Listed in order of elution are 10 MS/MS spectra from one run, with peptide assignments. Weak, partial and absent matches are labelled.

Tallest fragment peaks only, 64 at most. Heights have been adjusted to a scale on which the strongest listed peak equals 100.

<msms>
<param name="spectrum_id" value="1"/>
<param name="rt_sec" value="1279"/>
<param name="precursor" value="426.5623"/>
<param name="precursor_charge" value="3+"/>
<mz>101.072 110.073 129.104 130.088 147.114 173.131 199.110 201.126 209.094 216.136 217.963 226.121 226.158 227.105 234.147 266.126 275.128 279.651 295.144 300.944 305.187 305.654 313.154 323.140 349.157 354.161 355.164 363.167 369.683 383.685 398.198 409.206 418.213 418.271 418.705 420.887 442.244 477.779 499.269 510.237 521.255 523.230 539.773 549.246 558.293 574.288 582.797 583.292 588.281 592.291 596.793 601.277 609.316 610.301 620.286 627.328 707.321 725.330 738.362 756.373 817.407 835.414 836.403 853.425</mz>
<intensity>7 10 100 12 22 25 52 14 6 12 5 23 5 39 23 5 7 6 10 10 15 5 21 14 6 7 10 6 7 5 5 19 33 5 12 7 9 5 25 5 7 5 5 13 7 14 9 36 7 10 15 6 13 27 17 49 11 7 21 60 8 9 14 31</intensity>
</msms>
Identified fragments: none
Likeliest peptide: no peptide assigned

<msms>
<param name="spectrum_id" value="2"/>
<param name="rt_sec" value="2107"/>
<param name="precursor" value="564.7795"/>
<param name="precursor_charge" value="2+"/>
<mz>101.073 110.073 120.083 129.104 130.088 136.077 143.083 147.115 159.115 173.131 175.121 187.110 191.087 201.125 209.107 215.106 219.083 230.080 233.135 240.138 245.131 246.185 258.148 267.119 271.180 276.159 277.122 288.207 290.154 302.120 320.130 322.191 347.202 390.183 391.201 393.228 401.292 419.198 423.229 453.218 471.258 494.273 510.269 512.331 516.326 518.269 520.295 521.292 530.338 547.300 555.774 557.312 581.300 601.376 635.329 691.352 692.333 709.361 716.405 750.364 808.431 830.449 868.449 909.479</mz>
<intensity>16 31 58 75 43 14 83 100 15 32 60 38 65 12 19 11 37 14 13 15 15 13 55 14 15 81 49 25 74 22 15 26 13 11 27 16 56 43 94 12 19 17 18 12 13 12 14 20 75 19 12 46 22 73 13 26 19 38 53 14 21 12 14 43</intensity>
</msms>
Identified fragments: Q immonium at 101.07, y1-H2O+ at 129.10, y1-NH3+ at 130.09, Y immonium at 136.08, y1+ at 147.12, a2+ at 191.09, b2+ at 219.08, y2-H2O+ at 258.15, y2+ at 276.16, b3-H2O+ at 302.12, b3+ at 320.13, b4+ at 419.20, y5+ at 581.30, y6-H2O+ at 691.35, y6-NH3+ at 692.33, y6+ at 709.36, y7+ at 808.43, y8+ at 909.48
Likeliest peptide: SMTVQAYAEK isolated at M+1 (0.99)
Modified residues: none; Calculated monoisotopic mass: 1126.5329 Da; Share of listed intensity explained: 36%

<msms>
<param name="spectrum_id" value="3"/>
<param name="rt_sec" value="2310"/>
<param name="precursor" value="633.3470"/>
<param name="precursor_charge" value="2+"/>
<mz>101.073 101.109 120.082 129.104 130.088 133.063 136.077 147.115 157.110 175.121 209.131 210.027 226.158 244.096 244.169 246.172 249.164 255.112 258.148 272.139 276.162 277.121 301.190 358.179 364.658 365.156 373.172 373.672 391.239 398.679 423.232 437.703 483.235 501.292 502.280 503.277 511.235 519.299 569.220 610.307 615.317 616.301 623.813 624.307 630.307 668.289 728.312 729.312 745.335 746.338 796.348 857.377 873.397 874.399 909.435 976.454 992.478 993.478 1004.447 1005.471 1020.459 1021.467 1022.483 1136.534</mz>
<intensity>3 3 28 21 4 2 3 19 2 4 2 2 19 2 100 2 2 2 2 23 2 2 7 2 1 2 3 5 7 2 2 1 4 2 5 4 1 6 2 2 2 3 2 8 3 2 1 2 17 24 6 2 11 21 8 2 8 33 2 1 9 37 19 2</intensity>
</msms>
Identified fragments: Q immonium at 101.07, K immonium at 101.11, y1-H2O+ at 129.10, y1-NH3+ at 130.09, y1+ at 147.12, y2-H2O+ at 226.16, y2+ at 244.17, b6++ at 398.68, b4+ at 569.22, b5+ at 668.29, b6+ at 796.35, b7+ at 909.44
Likeliest peptide: (+57.02)-NMEHVQIIPK (0.60); or NMEH(+57.02)VQIIPK (0.15)
Same sequence; the site is what is uncertain.

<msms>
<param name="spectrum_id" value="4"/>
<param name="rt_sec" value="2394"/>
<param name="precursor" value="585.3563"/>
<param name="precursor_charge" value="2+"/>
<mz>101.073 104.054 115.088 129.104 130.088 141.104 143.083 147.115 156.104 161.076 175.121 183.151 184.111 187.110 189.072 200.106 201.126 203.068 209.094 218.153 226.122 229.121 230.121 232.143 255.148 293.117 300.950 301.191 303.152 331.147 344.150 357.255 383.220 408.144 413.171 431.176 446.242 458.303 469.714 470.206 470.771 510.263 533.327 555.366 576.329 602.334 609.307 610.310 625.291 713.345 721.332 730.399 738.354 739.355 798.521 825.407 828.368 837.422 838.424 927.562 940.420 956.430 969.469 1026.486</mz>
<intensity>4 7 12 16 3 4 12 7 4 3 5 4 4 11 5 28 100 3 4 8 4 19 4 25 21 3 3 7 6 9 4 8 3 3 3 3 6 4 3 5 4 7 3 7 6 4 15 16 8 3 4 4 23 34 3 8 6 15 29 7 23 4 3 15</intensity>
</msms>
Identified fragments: y1-H2O+ at 129.10, y1-NH3+ at 130.09, y1+ at 147.12, b2-NH3+ at 226.12, y3+ at 357.26, y4+ at 458.30, y7+ at 798.52, y8+ at 927.56
Likeliest peptide: NKENLLTPLK (0.85)
Modified residues: none; Calculated monoisotopic mass: 1168.6816 Da; Share of listed intensity explained: 8%

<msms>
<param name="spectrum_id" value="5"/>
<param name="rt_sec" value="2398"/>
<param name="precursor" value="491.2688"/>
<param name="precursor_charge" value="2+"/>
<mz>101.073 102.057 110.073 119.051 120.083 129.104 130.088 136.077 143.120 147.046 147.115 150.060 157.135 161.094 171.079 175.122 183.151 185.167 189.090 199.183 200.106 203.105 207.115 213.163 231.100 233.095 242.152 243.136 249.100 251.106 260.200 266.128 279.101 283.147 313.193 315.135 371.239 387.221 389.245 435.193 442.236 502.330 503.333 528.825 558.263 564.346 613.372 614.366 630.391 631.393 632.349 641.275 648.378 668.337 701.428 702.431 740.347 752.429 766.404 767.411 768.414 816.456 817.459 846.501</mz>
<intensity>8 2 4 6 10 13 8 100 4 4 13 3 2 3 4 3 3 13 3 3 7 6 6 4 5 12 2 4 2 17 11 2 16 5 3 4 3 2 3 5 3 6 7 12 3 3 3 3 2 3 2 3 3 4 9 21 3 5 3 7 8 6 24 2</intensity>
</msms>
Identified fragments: Q immonium at 101.07, E immonium at 102.06, y1-H2O+ at 129.10, y1-NH3+ at 130.09, Y immonium at 136.08, y1+ at 147.12, AQ internal at 200.11, QL internal at 242.15, LE internal at 243.14, a2+ at 251.11, y2+ at 260.20, b2+ at 279.10, AQL internal at 313.19, DAQ internal at 315.14, y3+ at 389.25, AQLE internal at 442.24, y4+ at 502.33, y4+ iso1 at 503.33, y5+ at 630.39, y5+ iso1 at 631.39, y6+ at 701.43, y6+ iso1 at 702.43, y7+ at 816.46, y7+ iso1 at 817.46
Likeliest peptide: YDAQLELK isolated at M+2 (0.99)
Modified residues: none; Calculated monoisotopic mass: 978.5022 Da; Share of listed intensity explained: 61%

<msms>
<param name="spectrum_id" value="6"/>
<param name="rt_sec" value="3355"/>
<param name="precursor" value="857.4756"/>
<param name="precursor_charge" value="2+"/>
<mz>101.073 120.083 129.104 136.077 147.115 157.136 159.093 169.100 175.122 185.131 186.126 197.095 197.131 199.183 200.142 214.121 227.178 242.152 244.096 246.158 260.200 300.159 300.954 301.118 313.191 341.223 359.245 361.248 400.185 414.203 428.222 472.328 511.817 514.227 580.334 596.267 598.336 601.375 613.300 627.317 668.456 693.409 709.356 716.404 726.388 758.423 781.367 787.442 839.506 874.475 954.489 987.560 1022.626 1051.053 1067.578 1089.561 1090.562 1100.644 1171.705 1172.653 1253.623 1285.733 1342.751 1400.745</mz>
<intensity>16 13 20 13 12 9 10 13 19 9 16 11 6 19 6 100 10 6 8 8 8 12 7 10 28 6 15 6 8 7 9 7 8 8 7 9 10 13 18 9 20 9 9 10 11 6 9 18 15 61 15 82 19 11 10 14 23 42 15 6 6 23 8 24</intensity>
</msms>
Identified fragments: Q immonium at 101.07, LA-CO internal at 157.14, y1+ at 175.12, LA internal at 185.13, a2+ at 186.13, b2-NH3+ at 197.10, IL-CO internal at 199.18, b2+ at 214.12, IL internal at 227.18, QI internal at 242.15, y2+ at 246.16, DGQ internal at 301.12, b3+ at 313.19, y3+ at 359.25, VDGQ internal at 400.19, DGQI internal at 414.20, b4+ at 428.22, y4+ at 472.33, y5+ at 601.38, b6+ at 613.30, b7-NH3+ at 709.36, y6+ at 716.40, b7+ at 726.39, y7+ at 787.44, y8+ at 874.48, y9+ at 987.56, y10+ at 1100.64, y12+ at 1285.73, y13+ at 1400.75
Likeliest peptide: VNVDGQILSADEILAR isolated at M+1 (0.99)
Modified residues: none; Calculated monoisotopic mass: 1711.9105 Da; Share of listed intensity explained: 62%

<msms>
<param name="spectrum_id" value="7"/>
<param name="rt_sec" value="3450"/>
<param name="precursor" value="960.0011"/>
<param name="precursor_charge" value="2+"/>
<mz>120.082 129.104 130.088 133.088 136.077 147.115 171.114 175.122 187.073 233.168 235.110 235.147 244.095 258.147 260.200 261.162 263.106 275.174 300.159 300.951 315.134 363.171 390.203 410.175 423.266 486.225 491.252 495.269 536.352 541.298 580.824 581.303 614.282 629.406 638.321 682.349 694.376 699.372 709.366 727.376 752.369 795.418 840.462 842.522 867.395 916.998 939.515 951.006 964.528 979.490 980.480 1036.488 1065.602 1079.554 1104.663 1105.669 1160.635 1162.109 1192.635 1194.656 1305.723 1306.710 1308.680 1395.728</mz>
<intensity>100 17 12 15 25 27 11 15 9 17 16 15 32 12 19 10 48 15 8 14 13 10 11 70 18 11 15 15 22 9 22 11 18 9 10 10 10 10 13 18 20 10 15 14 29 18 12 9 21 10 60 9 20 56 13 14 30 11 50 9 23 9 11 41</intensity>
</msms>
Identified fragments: F immonium at 120.08, y1-H2O+ at 129.10, y1-NH3+ at 130.09, y1+ at 147.12, b2+ at 171.11, GE internal at 187.07, DQ internal at 244.10, y2-NH3+ at 258.15, y2+ at 275.17, b3+ at 300.16, GEQ internal at 315.13, NFT internal at 363.17, y3+ at 390.20, b5+ at 486.23, y4+ at 491.25, b6+ at 614.28, y5+ at 638.32, a7+ at 699.37, b7-H2O+ at 709.37, b7+ at 727.38, y6+ at 752.37, b8+ at 840.46, y7+ at 867.40, precursor-H2O++ at 951.01, y8+ at 980.48, y9+ at 1079.55, y10+ at 1192.64, y11+ at 1305.72
Likeliest peptide: LGEGEQLLVIN(+0.98)NFTDQK (0.95)
Modified residues: deamidation on N11; Calculated monoisotopic mass: 1917.9684 Da; Share of listed intensity explained: 50%

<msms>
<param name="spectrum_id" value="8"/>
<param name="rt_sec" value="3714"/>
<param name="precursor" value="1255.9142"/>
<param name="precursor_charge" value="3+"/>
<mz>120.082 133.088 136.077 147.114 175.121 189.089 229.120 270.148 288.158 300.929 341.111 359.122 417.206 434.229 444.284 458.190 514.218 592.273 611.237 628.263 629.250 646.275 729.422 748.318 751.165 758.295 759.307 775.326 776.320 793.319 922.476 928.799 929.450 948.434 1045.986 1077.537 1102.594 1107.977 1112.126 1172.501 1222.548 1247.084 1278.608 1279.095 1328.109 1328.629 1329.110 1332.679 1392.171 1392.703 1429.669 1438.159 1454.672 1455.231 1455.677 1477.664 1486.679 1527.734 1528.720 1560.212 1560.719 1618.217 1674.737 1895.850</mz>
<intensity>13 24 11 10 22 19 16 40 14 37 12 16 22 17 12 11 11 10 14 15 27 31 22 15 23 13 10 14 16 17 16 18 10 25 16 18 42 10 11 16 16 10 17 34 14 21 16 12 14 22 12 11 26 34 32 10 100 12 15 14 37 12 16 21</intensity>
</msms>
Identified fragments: F immonium at 120.08, Y immonium at 136.08, y1+ at 175.12, b2+ at 189.09, VE internal at 229.12, b3-H2O+ at 270.15, b3+ at 288.16, END-H2O internal at 341.11, END internal at 359.12, b4+ at 417.21, VEND internal at 458.19, b5-NH3+ at 514.22, b6-H2O+ at 628.26, b6-NH3+ at 629.25, b6+ at 646.28, PHDYNM internal at 758.30, b7-H2O+ at 775.33, b7-NH3+ at 776.32, y7+ at 922.48, y15++ at 948.43, y18++ at 1107.98, y19++ at 1172.50, y22++ at 1328.11, y24-NH3++ at 1429.67, y24++ at 1438.16, y25-H2O++ at 1477.66, y25++ at 1486.68, y26++ at 1560.21, y26++ iso1 at 1560.72, y28++ at 1674.74, y15+ at 1895.85
Likeliest peptide: TSVENDFPGYVLVEM(+15.99)ATPHDYNMTDEAWYVVR isolated at M+1 (0.85)
Modified residues: oxidation on M15; Calculated monoisotopic mass: 3763.6811 Da; Share of listed intensity explained: 50%

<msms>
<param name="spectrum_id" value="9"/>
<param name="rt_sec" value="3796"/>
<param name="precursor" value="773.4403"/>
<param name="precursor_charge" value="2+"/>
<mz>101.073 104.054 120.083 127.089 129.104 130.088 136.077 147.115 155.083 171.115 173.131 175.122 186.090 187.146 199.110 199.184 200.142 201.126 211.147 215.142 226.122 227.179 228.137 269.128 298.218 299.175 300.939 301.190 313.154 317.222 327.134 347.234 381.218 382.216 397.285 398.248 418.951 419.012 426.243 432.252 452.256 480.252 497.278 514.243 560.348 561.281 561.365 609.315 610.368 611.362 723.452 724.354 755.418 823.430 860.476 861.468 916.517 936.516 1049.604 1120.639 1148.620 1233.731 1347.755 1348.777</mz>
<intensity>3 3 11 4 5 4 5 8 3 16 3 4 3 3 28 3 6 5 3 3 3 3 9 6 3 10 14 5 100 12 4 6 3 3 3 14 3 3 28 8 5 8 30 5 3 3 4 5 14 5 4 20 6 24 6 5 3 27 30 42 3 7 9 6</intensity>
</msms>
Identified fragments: y1-H2O+ at 129.10, y1-NH3+ at 130.09, Y immonium at 136.08, y1+ at 147.12, a2+ at 171.12, AN internal at 186.09, b2+ at 199.11, LL-CO internal at 199.18, NI-CO internal at 200.14, LL internal at 227.18, NI internal at 228.14, IAL internal at 298.22, ANI internal at 299.18, b3+ at 313.15, y3+ at 317.22, ALLV internal at 397.29, b4+ at 426.24, y4+ at 432.25, b5-NH3+ at 480.25, b5+ at 497.28, b6+ at 610.37, b7+ at 723.45, y6+ at 724.35, y7+ at 823.43, y8+ at 936.52, y9+ at 1049.60, y10+ at 1120.64, y11+ at 1233.73, y12+ at 1347.76
Likeliest peptide: (+26.02)-TANIALLVYEDGIK (0.85)
Modified residues: an acetaldehyde adduct on the N-terminus; Calculated monoisotopic mass: 1544.8450 Da; Share of listed intensity explained: 73%

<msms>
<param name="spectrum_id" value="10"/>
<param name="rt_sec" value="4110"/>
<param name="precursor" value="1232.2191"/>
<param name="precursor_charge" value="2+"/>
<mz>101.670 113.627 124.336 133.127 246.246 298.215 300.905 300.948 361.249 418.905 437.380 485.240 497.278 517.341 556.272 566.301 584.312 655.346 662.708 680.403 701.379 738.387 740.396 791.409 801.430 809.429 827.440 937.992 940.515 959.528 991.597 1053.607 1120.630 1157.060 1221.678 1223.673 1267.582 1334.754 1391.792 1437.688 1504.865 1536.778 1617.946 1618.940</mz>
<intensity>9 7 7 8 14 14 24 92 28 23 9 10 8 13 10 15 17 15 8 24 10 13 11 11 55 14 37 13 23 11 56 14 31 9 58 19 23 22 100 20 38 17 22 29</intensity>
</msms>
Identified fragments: ALL internal at 298.22, y3+ at 361.25, b6-H2O+ at 485.24, y5+ at 517.34, b7-H2O+ at 584.31, b8-H2O+ at 655.35, y6+ at 680.40, b10-H2O+ at 827.44, b11-H2O+ at 940.52, y9+ at 991.60, b12-H2O+ at 1053.61, y10+ at 1120.63, y11+ at 1221.68, y12+ at 1334.75, y13+ at 1391.79, y14+ at 1504.87, y15+ at 1617.95, y15+ iso1 at 1618.94
Likeliest peptide: SLAGSSVATALLGITEPTIYGVTLK isolated at M+1 (0.90)
Modified residues: none; Calculated monoisotopic mass: 2461.3680 Da; Share of listed intensity explained: 54%

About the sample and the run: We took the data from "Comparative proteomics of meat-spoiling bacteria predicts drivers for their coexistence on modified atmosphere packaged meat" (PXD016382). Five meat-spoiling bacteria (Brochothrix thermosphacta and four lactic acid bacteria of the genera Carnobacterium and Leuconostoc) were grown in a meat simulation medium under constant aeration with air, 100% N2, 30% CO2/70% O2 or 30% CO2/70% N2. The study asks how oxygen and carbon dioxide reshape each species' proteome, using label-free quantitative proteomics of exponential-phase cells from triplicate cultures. Sample details: material: bacterial cells; medium: meat simulation medium; time: exponential growth phase. Enzyme used for proteolysis: trypsin. Peptides were fragmented with HCD and the spectra were recorded on Q Exactive HF-X.